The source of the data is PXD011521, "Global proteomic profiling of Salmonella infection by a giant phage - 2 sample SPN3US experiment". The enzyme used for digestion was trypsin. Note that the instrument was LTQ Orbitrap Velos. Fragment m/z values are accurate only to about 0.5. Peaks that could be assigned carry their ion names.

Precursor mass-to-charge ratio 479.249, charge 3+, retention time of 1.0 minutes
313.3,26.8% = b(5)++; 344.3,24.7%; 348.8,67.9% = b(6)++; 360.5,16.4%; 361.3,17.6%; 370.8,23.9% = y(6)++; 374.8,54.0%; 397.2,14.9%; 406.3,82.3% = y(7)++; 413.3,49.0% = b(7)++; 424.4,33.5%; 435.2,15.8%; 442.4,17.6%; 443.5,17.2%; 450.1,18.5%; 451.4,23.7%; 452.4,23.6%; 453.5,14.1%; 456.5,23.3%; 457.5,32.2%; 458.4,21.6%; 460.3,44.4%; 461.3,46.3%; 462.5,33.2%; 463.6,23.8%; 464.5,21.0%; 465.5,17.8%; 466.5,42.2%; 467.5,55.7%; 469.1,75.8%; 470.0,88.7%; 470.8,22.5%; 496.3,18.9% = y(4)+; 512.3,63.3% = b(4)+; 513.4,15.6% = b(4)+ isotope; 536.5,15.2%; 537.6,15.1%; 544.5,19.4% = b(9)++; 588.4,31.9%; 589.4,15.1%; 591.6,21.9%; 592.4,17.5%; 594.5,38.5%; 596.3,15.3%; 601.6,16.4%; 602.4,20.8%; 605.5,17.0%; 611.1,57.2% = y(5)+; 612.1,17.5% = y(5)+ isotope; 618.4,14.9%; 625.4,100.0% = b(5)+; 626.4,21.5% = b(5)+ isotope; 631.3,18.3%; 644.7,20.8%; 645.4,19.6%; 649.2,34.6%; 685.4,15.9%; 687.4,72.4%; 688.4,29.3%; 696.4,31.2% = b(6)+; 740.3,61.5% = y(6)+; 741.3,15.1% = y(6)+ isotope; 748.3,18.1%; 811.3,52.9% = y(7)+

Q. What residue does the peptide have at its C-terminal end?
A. Lysine [K].

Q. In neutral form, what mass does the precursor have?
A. 1434.725 Da, i.e. (m/z − 1.00728) × 3.

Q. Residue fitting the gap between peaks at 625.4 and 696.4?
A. The peaks are 71.0 apart, matching alanine (A) with residue mass 71.0.

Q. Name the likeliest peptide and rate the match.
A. RIELLAEDFSDK [0.99]